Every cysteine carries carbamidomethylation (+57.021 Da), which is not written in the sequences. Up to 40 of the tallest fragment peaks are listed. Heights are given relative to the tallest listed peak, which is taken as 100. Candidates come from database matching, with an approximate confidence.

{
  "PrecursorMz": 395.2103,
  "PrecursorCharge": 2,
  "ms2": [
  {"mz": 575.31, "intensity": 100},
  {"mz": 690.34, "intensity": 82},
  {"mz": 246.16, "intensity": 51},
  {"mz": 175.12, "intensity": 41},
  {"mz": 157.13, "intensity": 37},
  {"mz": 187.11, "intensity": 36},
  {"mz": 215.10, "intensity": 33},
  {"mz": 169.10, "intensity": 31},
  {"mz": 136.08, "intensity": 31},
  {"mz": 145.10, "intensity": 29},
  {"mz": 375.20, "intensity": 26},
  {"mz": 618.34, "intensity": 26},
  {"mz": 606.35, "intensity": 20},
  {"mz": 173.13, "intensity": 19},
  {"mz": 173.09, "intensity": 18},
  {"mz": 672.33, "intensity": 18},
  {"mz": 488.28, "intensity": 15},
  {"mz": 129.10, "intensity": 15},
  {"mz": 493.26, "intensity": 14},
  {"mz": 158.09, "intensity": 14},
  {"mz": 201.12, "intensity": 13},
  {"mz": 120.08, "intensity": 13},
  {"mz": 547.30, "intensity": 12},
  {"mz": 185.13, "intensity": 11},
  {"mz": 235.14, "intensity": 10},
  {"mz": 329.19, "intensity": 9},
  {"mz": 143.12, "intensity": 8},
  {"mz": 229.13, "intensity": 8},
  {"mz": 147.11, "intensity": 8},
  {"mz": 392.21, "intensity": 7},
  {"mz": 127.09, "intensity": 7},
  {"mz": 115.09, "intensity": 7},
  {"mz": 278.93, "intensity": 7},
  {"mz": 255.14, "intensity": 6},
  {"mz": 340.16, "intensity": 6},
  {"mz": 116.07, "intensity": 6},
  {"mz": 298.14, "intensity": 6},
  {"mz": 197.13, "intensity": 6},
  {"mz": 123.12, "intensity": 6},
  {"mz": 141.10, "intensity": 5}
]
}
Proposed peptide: VDSLEAR
ID confidence: 0.99
Intensity explained: 56%
Precursor neutral mass: 788.406 Da
Labelled peaks: y5 575.31, y6 690.34, y2 246.16, y1 175.12, a2 187.11, b2 215.10, y3 375.20, internal SL-CO 173.13, y6-H2O 672.33, y4 488.28, y1-NH3 158.09, internal SL 201.12, y2-NH3 229.13

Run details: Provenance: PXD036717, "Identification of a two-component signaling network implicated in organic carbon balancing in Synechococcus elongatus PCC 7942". Sample species: Synechococcus elongatus PCC 7942 = FACHB-805. Peptides were generated by digestion with trypsin. Instrument used: Q Exactive. These are deconvoluted peaks, so an ion of higher charge, the precursor included, can appear at its 1+ m/z.